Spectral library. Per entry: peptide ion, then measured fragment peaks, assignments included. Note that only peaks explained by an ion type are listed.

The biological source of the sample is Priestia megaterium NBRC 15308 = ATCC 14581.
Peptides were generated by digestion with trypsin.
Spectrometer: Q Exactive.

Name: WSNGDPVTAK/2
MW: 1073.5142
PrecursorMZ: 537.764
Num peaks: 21
84.081 147 immonium K-NH3
87.056 43 immonium N
129.102 169 y1-H2O
130.086 113 y1-NH3
147.113 139 y1
159.092 999 immonium W
200.139 18 y2-H2O
201.123 18 y2-NH3
218.150 71 y2
246.124 40 a2
258.162 20 y5 2+
274.118 36 b2
280.166 53 PVT-H2O internal
298.176 50 PVT internal
319.197 168 y3
369.212 29 PVTA internal
418.266 19 y4
497.307 30 y5-H2O
515.318 292 y5
543.183 19 b5-NH3
687.363 21 y7
Match confidence: 99%

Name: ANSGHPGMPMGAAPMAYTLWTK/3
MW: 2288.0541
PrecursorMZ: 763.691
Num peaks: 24
159.091 292 immonium W
230.150 122 y2-H2O
240.135 89 AAP internal
248.160 473 y2
286.122 470 PGM internal
300.139 816 APM internal
357.160 251 PMGA internal
434.242 645 y3
439.205 167 a5
463.200 158 PMAY internal
467.200 548 b5
547.327 469 y4
621.276 148 b7
648.374 304 y5
677.333 264 PMAYTL internal
724.316 201 a8
752.313 856 b8
811.437 577 y6
882.469 646 y7
1013.513 535 y8
1037.429 127 b11
1108.468 255 b12
1110.571 999 y9
1179.508 344 b13
Match confidence: 99%

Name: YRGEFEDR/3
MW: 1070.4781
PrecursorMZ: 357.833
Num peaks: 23
84.045 288 immonium E-H2O
102.055 182 immonium E
112.087 108 immonium R-NH3
120.081 999 immonium F
136.076 370 immonium Y
157.108 29 y1-H2O
158.092 125 y1-NH3
159.076 31 GE-CO internal
175.119 518 y1
187.071 21 GE internal
201.092 45 y3-H2O 2+
214.130 37 RG internal
273.118 41 y2-NH3
303.146 305 b2-NH3
320.171 79 b2
343.172 42 RGE internal
349.197 24 a3
360.165 27 b3-NH3
377.194 29 b3
401.176 163 y3-H2O
419.187 172 y3
478.240 152 a4
506.235 144 b4
Match confidence: 99%

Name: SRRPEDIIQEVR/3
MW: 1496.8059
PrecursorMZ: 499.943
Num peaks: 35
112.087 48 immonium R-NH3
157.108 24 y1-H2O
158.092 113 y1-NH3
175.119 451 y1
200.625 70 b3 2+
240.097 21 QE-H2O internal
242.149 38 IQ internal
257.161 66 y2-NH3
258.109 30 QE internal
274.187 643 y2
305.160 25 b5-NH3 2+
342.129 27 PED internal
357.179 22 QEV internal
362.179 22 b6-H2O 2+
362.672 35 b6-NH3 2+
383.214 42 b3-NH3
403.228 30 y3
419.213 21 b7-NH3 2+
513.279 36 y4-H2O
514.260 44 y4-NH3
531.288 159 y4
598.341 97 a5
609.312 59 b5-NH3
626.335 213 b5
644.370 108 y5
724.337 253 b6-NH3
741.363 999 b6
757.455 158 y6
837.420 93 b7-NH3
854.446 99 b7
939.541 60 a8
967.536 108 b8
1095.588 215 b9
1196.633 141 a10
1224.634 180 b10
Match confidence: 99%